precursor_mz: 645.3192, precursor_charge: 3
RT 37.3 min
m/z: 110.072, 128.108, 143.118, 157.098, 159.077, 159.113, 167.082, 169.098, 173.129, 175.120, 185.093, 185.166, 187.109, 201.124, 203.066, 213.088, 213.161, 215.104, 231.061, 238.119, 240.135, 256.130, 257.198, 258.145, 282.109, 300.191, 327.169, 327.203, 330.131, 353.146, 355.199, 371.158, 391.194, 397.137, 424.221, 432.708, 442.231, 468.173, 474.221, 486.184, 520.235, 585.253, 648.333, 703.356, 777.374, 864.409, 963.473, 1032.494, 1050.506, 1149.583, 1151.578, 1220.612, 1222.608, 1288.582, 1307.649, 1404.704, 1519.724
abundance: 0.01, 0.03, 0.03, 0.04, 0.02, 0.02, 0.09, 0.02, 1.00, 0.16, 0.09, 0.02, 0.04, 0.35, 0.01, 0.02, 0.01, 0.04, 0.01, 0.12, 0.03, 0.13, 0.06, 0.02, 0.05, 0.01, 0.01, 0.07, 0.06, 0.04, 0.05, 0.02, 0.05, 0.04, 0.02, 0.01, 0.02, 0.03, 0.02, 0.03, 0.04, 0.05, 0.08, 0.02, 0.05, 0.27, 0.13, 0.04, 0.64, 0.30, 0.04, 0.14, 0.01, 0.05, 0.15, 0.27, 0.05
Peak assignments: 175.12 -> y1 +R, 391.19 -> y3 +TD, 520.24 -> y4 +E, 648.33 -> y5 +K, 777.37 -> y6 +E, 864.41 -> y7 +S, 432.71 -> y7++, 963.47 -> y8 +V, 1050.51 -> y9 +S, 1149.58 -> y10 +V, 1220.61 -> y11 +A, 1307.65 -> y12 +S, 1404.70 -> y13 +P, 1519.72 -> y14 +D, 201.12 -> b2 +SL, 300.19 -> b3 +V, 1032.49 -> y9-H2O, 173.13 -> a2, 157.10 -> internal PS-CO, 159.08 -> internal SA, 159.11 -> internal VS-CO, 167.08 -> internal PS-H2O, 169.10 -> internal VS-H2O, 185.09 -> internal PS, 185.17 -> internal LV-CO, 187.11 -> internal VS, 203.07 -> internal DD-CO, 213.09 -> internal DP, 213.16 -> internal LV, 215.10 -> internal VD, 231.06 -> internal DD, 238.12 -> internal PSA-H2O, 240.14 -> internal EK-H2O, 256.13 -> internal PSA, 258.15 -> internal EK, 330.13 -> internal VDD, 355.20 -> internal PSAV, 371.16 -> internal DPSA, 442.23 -> internal PSAVS, 474.22 -> internal SEKE
Hits:
1) SLVDDPSAVSVSEKETDR (near certain)
Mods: none
Elemental formula: C79H132N22O34
Calculated monoisotopic mass: 1932.9276 Da
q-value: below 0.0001
Protein: RNA-binding protein KhpA (khpA, A0AA87NLF9)
Neutral mass: 1932.936 Da
Stretches of unproven order: S1-L2, T16-D17

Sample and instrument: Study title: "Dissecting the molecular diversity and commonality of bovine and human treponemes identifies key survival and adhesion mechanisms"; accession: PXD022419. Proteins were proteolysed with trypsin. The measurements were made on Q Exactive.